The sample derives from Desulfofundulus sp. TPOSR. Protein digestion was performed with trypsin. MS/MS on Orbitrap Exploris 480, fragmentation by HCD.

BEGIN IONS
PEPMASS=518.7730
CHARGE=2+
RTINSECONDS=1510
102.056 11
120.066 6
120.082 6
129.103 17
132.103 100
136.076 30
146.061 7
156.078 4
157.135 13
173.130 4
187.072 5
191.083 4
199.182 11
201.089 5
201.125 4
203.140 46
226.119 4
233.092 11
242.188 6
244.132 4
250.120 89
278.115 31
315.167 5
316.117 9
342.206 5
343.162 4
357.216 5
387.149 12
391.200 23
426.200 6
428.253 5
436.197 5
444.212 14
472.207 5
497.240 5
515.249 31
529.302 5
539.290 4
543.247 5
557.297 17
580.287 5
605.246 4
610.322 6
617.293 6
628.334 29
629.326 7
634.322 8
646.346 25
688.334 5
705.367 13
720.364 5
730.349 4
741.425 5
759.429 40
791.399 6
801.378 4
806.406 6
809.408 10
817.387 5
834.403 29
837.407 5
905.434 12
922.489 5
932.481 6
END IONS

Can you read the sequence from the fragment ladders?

Converting the precursor at m/z 518.7730 (2+) to neutral mass gives 1035.531 Da.

From the C-terminus, the y series, with water plus one proton (19.018) as its origin:
y1 132.103: +113.085 = L/I
y2 203.140: +71.037 = A
y ion 646.346: +443.206 = residues not identified by this step
y ion 759.429: +113.083 = L/I
y ion 922.489: +163.060 = Y
How far from the last y ion to MH+? 114.05 = N

b series | from N-terminus | start H+ (1.007):
b2 278.115: +277.108 = tentatively N + Y, order unknown
b3 391.200: +113.085 = L/I
b5 634.322: +243.122 = tentatively D + K, or R + S, order unknown
b6 705.367: +71.045 = A
b7 834.403: +129.036 = E
b8 905.434: +71.031 = A
Whole peptide (MH+, less water) minus the last b ion: 113.09 = L/I

Sequence with mass gaps: NYL<243.122>AEAL. Each L may be isoleucine.

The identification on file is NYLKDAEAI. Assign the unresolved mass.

KD accounts for the 243.122 gap (calc. 243.122).
Peptide mass: 1035.524 Da (calculated).

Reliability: confident, 99%
Interpreted peaks:
132.103	y1 +I
203.140	y2 +A
646.346	y6
759.429	y7 +L
922.489	y8 +Y
278.115	b2 +NY
391.200	b3 +L
634.322	b5 +KD
705.367	b6 +A
834.403	b7 +E
905.434	b8 +A
628.334	y6-H2O
741.425	y7-H2O
617.293	b5-NH3
688.334	b6-NH3
250.120	a2
806.406	a7
187.072	int(DA)
201.089	int(AE)
242.188	int(LK)
244.132	int(KD)
315.167	int(KDA)
316.117	int(DAE)
357.216	int(LKD)
428.253	int(LKDA)
444.212	int(KDAE)
102.056	imm(E)
136.076	imm(Y)